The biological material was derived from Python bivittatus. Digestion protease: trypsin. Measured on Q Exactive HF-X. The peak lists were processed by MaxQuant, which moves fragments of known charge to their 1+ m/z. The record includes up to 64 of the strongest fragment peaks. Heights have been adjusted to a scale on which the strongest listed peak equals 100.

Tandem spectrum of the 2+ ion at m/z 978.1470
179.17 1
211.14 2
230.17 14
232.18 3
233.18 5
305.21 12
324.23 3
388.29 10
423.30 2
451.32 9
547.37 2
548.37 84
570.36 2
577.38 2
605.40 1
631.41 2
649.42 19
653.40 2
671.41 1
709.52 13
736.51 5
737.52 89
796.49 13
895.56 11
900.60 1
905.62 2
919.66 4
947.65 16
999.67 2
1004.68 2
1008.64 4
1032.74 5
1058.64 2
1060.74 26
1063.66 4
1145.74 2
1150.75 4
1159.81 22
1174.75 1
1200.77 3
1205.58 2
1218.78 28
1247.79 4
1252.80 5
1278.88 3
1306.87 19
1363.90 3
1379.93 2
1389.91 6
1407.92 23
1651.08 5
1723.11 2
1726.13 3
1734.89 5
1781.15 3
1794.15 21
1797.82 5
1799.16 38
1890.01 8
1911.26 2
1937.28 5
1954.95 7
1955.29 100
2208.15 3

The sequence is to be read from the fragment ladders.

Precursor m/z = 978.1470, charge = 2+, neutral mass = 1954.279 Da.

y ions in order from the C-terminus, measured from water plus a proton (19.018):
y1 451.32: +432.30 = K(+304.21)
y2 548.37: +97.05 = P
y3 649.42: +101.05 = T
y4 796.49: +147.07 = F
y5 895.56: +99.07 = V
y6 1008.64: +113.08 = L/I
y8 1218.78: +210.14 = tentatively L/I + P, order unknown
Difference between MH+ and the last y ion: 736.51 = K(+304.21) with the terminal +304.21

b ions, from the N-terminus, starting at a proton (1.007):
b1 737.52: +736.51 = K(+304.21) with the terminal +304.21
b3 947.65: +210.13 = tentatively L/I + P, order unknown
b4 1060.74: +113.09 = L/I
b5 1159.81: +99.07 = V
b6 1306.87: +147.06 = F
b7 1407.92: +101.05 = T
Gap between the last b ion and the whole peptide (MH+, less water): 529.36 = tentatively K(+304.21) + P, order unknown

Partial sequence: [+304.2071]-K[+304.2071][gap 210.13]LVFTPK[+304.2071]. Read L as L or I.

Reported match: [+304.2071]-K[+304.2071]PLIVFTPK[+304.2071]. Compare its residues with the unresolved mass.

PL weighs 210.137, for the gap of 210.13.
Calculated mass 1954.280 Da; observed 1954.279 Da.

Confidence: confident
Ion assignments: internal PL (211.14) | tag ion (305.21) | internal PLI (324.23) | internal PLIV (423.30) | y1 (451.32) | y2 (548.37) | internal PLIVF (570.36) | y3-H2O (631.41) | y3 (649.42) | internal PLIVFT (671.41) | a1 (709.52) | b1 (737.52) | y4 (796.49) | y5 (895.56) | a3 (919.66) | b3 (947.65) | y6 (1008.64) | a4 (1032.74) | b4 (1060.74) | b5 (1159.81) | y8-H2O (1200.77) | y8 (1218.78) | a6 (1278.88) | b6 (1306.87) | a7 (1379.93) | b7-H2O (1389.91) | b7 (1407.92) | parent (1955.29)